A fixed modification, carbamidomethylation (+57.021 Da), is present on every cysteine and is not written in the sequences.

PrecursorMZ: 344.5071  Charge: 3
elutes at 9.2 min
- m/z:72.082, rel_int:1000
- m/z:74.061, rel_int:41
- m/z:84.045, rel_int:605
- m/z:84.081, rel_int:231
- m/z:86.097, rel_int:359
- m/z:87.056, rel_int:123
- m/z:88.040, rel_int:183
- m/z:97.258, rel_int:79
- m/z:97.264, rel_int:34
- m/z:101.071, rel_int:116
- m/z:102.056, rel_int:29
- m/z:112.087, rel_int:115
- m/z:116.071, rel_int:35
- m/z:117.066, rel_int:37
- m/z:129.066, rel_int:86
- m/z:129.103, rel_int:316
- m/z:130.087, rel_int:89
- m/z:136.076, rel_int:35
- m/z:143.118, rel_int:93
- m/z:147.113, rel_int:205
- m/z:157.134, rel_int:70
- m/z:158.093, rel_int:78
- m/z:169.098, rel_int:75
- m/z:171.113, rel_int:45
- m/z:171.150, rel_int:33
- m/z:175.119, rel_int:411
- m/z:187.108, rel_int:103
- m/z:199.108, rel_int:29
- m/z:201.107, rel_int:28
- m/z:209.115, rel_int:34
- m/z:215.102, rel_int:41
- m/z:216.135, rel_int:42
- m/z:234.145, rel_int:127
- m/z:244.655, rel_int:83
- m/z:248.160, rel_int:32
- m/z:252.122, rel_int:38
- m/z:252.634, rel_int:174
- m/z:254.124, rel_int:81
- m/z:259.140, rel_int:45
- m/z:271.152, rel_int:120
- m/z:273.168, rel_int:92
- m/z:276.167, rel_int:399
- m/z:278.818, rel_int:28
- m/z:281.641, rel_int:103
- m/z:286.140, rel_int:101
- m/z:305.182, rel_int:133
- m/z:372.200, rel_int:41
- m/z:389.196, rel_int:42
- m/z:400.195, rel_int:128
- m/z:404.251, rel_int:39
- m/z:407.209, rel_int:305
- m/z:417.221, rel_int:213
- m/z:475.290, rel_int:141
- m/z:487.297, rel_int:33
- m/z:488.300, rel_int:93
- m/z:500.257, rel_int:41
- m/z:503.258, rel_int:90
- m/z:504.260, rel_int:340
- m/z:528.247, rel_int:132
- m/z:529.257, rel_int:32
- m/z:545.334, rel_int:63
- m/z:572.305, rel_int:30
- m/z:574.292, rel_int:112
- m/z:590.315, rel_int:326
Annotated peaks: y1 +R 175.119; y2 +T 276.167; y3 +M 407.209; y4 +P 504.260; y4²⁺ 252.634; b2 +NR 271.152; b3 +E 400.195; y1-NH3 158.093; y2-NH3 259.140; y3-H2O 389.196; b2-NH3 254.124; a1 87.056; a3 372.200; imm T 74.061; imm E-H2O 84.045; imm Q 101.071; imm E 102.056; imm R-NH3 112.087
Top candidate: NREQPMTR
Reliability: 0.99
Mass error: +1.6 ppm
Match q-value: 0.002
Neutral mass: 1030.499 Da

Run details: Peptides were produced with trypsin as the protease. Note that fragmentation was by HCD.